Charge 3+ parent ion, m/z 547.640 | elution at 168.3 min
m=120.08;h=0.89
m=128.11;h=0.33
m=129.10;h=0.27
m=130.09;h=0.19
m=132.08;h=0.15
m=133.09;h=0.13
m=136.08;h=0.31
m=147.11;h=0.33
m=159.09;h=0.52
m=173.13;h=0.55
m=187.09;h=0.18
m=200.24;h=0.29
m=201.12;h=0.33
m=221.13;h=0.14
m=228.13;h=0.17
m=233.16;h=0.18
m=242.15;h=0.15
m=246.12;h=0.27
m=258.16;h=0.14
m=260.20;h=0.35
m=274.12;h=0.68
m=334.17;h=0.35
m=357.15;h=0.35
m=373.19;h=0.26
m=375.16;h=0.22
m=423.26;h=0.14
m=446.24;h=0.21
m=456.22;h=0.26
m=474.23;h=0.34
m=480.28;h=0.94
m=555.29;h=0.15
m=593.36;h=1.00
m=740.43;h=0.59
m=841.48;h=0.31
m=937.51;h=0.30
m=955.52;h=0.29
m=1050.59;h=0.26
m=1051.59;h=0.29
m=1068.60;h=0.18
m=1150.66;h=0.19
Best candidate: VTSWVLNTFLGYLK, 99%
Formula: C80H121N17O20
Calculated monoisotopic mass: 1639.8974 Da
Species: Homo sapiens
Precursor neutral mass: 1639.898 Da
Identified fragments: [(120.08, "immonium F"), (129.10, "y(1)-H2O"), (130.09, "y(1)-NH3"), (136.08, "immonium Y"), (147.11, "y(1)"), (159.09, "immonium W"), (173.13, "a(2)"), (201.12, "b(2)"), (228.13, "internal LN"), (246.12, "internal SW-CO"), (260.20, "y(2)"), (274.12, "internal SW"), (334.17, "internal LGY"), (357.15, "internal TSW-H2O"), (373.19, "internal SWV"), (375.16, "internal TSW"), (423.26, "y(3)"), (446.24, "a(4)"), (456.22, "b(4)-H2O"), (474.23, "b(4)"), (480.28, "y(4)"), (555.29, "b(5)-H2O"), (593.36, "y(5)"), (740.43, "y(6)"), (841.48, "y(7)"), (937.51, "y(8)-H2O"), (955.52, "y(8)"), (1050.59, "y(9)-H2O"), (1051.59, "y(9)-NH3"), (1068.60, "y(9)")]

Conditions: The sample was taken from Homo sapiens. Sample conditions: run type: fraction series; strain: HEK293; material: cells; dose: 1 mg peptide; fraction: 06. The digest was prepared with trypsin. The technique used to fragment the peptides was HCD.